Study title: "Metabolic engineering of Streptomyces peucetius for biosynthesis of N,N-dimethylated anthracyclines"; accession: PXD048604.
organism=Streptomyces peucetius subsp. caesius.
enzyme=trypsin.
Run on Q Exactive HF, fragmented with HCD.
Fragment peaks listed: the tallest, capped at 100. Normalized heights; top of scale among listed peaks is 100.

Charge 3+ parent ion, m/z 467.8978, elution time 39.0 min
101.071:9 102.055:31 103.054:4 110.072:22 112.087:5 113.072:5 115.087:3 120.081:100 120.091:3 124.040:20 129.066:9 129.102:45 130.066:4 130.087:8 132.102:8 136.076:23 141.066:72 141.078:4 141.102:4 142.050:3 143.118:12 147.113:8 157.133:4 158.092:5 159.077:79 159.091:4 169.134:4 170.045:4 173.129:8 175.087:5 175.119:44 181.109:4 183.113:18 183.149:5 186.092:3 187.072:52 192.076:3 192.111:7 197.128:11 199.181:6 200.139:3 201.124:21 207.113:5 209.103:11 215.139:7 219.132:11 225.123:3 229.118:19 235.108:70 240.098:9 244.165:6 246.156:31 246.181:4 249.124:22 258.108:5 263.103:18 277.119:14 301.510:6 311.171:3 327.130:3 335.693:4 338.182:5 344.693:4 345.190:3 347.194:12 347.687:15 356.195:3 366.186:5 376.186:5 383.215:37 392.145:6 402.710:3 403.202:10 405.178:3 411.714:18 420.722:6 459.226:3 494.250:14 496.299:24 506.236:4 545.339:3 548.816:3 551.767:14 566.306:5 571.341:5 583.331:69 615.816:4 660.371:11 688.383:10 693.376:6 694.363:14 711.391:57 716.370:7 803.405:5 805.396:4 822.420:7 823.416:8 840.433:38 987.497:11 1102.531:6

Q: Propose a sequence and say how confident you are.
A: GELDFEQSLHAR
Match confidence: 0.99

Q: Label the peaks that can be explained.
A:
- imm(Q), 101.07
- imm(E), 102.06
- imm(H), 110.07
- imm(R-NH3), 112.09
- imm(F), 120.08
- y1-NH3, 158.09
- a2, 159.08
- int. SL-CO, 173.13
- y1, 175.12
- int. HA-CO, 181.11
- int. SL-H2O, 183.11
- b2, 187.07
- y3²⁺, 192.11
- int. SL, 201.12
- int. HA, 209.10
- int. LD, 229.12
- int. DF-CO, 235.11
- int. EQ-H2O, 240.10
- y2, 246.16
- int. FE-CO, 249.12
- int. EQ, 258.11
- int. DF, 263.10
- int. FE, 277.12
- int. SLH, 338.18
- y6-H2O²⁺, 347.19
- y6-NH3²⁺, 347.69
- y6²⁺, 356.20
- y3-NH3, 366.19
- int. LDF, 376.19
- y3, 383.22
- int. DFE, 392.15
- int. FEQ, 405.18
- y7-H2O²⁺, 411.71
- y7²⁺, 420.72
- y8²⁺, 494.25
- y4, 496.30
- y9²⁺, 551.77
- y5-NH3, 566.31
- y5, 583.33
- y6-H2O, 693.38
- y6-NH3, 694.36
- y6, 711.39
- y7-H2O, 822.42
- y7, 840.43
- y8, 987.50
- y9, 1102.53

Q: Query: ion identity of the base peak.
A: Ion: imm(F). m/z: 120.081. Corresponds to the immonium ion of phenylalanine.

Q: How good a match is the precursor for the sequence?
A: The calculated m/z comes out at 467.8968, for an error of +2.2 ppm.

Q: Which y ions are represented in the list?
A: y1, y2, y3, y4, y5, y6, y7, y8 and y9.

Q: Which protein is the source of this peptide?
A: phosphoserine phosphatase (serB, A0ABY6I331), residues 226 to 237.